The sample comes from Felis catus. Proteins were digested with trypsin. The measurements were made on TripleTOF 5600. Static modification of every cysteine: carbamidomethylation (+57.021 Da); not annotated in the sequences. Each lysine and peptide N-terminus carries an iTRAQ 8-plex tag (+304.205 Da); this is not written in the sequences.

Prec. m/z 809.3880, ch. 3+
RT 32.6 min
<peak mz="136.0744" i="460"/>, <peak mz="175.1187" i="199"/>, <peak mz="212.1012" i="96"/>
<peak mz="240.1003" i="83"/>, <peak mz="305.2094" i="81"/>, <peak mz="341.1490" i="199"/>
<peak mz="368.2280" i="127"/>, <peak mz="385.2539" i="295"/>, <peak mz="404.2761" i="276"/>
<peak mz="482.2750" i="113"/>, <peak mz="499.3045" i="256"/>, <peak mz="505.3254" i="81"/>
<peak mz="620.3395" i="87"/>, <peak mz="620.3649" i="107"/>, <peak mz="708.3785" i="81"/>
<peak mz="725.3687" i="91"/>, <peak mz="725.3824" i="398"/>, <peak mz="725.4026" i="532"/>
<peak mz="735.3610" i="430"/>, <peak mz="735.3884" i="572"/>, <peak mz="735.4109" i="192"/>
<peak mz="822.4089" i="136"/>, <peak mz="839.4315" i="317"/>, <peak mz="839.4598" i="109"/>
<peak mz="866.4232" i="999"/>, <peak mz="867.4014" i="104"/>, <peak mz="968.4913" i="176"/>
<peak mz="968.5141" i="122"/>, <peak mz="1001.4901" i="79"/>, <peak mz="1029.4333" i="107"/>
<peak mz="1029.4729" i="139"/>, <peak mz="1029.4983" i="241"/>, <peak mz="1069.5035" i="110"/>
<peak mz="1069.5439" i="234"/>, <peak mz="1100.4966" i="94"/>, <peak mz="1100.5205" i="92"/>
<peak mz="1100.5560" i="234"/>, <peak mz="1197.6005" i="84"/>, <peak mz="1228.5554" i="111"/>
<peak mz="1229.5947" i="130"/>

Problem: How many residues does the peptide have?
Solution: It has 18 residues.

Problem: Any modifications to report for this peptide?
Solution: None.

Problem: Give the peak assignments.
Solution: 175.12 y1 +R; 385.25 y3 +PL; 499.30 y4 +N; 725.40 y6 +PE; 839.43 y7 +N; 968.49 y8 +E; 1069.54 y9 +T; 1197.60 y10 +Q; 404.28 b1 +V; 505.33 b2 +T; 620.36 b3 +D; 735.39 b4 +D; 866.42 b5 +M; 1029.50 b6 +Y; 1100.52 b7 +A; 1229.59 b8 +E; 368.23 y3-NH3; 482.28 y4-NH3; 708.38 y6-NH3; 822.41 y7-NH3; 341.15 int(ENP); 136.07 imm(Y)

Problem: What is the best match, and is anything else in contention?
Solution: VTDDMYAEQTENPENPLR
Chance of being right: 99%

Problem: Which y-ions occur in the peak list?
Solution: y1, y3, y4, y6, y7, y8, y9 and y10.